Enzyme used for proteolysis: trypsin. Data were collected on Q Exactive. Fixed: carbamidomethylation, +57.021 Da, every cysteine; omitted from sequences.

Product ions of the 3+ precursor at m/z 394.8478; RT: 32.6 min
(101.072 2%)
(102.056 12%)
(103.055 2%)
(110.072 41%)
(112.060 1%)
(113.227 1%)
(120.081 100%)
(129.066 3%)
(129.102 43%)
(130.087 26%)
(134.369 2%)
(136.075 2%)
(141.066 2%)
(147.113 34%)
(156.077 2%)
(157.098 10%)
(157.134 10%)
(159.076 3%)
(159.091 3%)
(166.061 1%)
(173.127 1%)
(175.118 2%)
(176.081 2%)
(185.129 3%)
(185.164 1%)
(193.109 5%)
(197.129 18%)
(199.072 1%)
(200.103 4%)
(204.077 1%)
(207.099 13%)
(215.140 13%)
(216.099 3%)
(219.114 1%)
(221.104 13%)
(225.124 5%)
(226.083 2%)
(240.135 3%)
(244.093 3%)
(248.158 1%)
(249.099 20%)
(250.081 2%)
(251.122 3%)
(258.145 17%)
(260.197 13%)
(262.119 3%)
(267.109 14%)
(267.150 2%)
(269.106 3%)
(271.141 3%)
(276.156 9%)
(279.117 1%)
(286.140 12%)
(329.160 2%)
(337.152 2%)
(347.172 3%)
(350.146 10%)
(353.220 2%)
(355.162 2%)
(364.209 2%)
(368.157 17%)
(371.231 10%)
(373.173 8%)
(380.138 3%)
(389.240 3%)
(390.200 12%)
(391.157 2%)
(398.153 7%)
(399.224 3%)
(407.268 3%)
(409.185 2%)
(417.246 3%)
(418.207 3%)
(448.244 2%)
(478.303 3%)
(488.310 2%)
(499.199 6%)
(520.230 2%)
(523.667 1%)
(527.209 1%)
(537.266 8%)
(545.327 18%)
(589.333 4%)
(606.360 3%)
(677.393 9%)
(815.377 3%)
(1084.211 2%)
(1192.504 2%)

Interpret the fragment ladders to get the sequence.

The precursor appears at m/z 394.8478 with charge 3+; its neutral mass is 1181.522 Da.

y series, read from the C-terminus, beginning at water plus a proton (19.018):
y1 147.113: +128.095 = K
y2 276.156: +129.043 = E
y3 390.200: +114.044 = N
y4 537.266: +147.066 = F
y6 815.377: +278.111 = perhaps F + M (order unknown)
MH+ - last y ion: 367.15 = an unassigned stretch

From the N-terminus, the b series, with one proton (1.007) as its origin:
b 368.157: +367.150 = an unassigned stretch
b 499.199: +131.042 = M

The complement of y 537.266 lies 147.07 from b 499.199: F

The steps fix [gap 367.150]MFFNEK, where a mass stands for residues that they leave open.

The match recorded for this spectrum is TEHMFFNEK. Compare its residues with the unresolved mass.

367.150: TEH, 367.149 by calculation
Calculated mass 1181.518 Da; observed 1181.522 Da.

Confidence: very strong
Peaks accounted for: imm. E at 102.06, imm. H at 110.07, imm. F at 120.08, y_1-H2O+ at 129.10, y_1-NH3+ at 130.09, y_1+ at 147.11, internal NE-CO at 216.10, internal NE-H2O at 226.08, internal NE at 244.09, internal EH-H2O at 249.10, internal MF-CO at 251.12, y_2-H2O+ at 258.15, internal FN at 262.12, internal EH at 267.11, internal HM at 269.11, y_2+ at 276.16, internal MF at 279.12, b_3-H2O+ at 350.15, b_3+ at 368.16, y_3-NH3+ at 373.17, internal EHM-H2O at 380.14, y_3+ at 390.20, internal EHM at 398.15, internal FFN at 409.19, b_4+ at 499.20, y_4+ at 537.27, y_6+ at 815.38